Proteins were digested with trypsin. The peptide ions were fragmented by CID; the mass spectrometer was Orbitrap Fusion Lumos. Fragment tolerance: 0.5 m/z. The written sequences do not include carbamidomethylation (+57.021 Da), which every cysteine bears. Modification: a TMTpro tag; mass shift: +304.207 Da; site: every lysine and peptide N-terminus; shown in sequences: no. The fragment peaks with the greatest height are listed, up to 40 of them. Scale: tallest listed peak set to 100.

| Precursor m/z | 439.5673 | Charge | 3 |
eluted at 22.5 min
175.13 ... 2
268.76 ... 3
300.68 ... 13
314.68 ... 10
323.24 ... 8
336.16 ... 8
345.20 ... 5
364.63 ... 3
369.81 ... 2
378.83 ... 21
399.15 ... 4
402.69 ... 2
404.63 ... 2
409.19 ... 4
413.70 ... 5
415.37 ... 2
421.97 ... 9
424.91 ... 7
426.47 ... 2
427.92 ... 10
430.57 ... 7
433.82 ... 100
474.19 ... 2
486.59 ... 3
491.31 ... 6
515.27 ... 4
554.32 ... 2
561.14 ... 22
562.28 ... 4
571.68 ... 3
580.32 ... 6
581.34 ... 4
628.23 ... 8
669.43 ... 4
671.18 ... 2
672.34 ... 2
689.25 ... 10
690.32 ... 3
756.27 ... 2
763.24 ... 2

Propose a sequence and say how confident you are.
EGHQSEGLR
Conf.: 99%
Other possibilities: none close

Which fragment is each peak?
314.68 b3++ | 378.83 b4++ | 421.97 b5++ | 433.82 parent-H2O+++ | 474.19 y4 | 491.31 b2 | 515.27 b7++ | 561.14 y5 | 562.28 y5 iso1 | 571.68 b8++ | 628.23 b3 | 689.25 y6 | 690.32 y6 iso1 | 756.27 b4